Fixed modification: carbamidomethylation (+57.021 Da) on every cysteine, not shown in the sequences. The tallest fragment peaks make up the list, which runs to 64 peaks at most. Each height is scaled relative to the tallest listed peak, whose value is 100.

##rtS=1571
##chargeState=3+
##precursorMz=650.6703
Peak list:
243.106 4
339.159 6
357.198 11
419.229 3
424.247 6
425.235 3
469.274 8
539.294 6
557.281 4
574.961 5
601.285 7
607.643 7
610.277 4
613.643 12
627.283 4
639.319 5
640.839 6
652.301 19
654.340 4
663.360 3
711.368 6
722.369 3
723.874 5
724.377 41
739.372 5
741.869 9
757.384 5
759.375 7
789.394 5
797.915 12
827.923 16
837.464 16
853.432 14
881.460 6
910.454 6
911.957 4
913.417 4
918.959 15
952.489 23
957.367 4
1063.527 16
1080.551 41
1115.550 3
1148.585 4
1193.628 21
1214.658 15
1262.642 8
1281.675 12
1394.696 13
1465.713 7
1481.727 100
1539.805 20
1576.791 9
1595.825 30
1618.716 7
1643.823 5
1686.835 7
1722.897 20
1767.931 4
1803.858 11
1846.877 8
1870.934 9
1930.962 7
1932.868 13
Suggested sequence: INQLSNSIQDIANVHQR 0.99
Modifications: none | Elemental formula: C81H136N28O28 | Monoisotopic mass: 1949.0079 Da | Intensity explained: 57% | Organism: Periconia digitata | Measured neutral mass: 1948.989 Da | Residues whose order the peaks leave open: A12-N13, V14-R17
Interpreted peaks: y4 at 539.294 | y6 +AN at 724.377 | y7 +I at 837.464 | y7++ at 419.229 | y8 +D at 952.489 | y9 +Q at 1080.551 | y10 +I at 1193.628 | y11++ +S at 640.839 | y12 +N at 1394.696 | y13 +S at 1481.727 | y14++ +L at 797.915 | y15 +Q at 1722.897 | y15+++ at 574.961 | y16++ +N at 918.959 | b4 at 469.274 | b7 +SNS at 757.384 | y9-NH3 at 1063.527 | y11-H2O at 1262.642 | y14-H2O at 1576.791 | y14-NH3++ at 789.394 | y16-NH3++ at 910.454 | b3-NH3 at 339.159 | b7-H2O at 739.372 | b8-NH3 at 853.432 | internal NQ at 243.106

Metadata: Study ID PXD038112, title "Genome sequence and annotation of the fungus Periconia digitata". Sample origin: Periconia digitata. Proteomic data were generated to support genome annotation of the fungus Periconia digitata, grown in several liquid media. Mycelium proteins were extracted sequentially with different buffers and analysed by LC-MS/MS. Conditions of this sample: strain: Y3 (CNCM I-4278); material: mycelium. Protein digestion was performed with trypsin. Mass spectrometer: timsTOF Pro.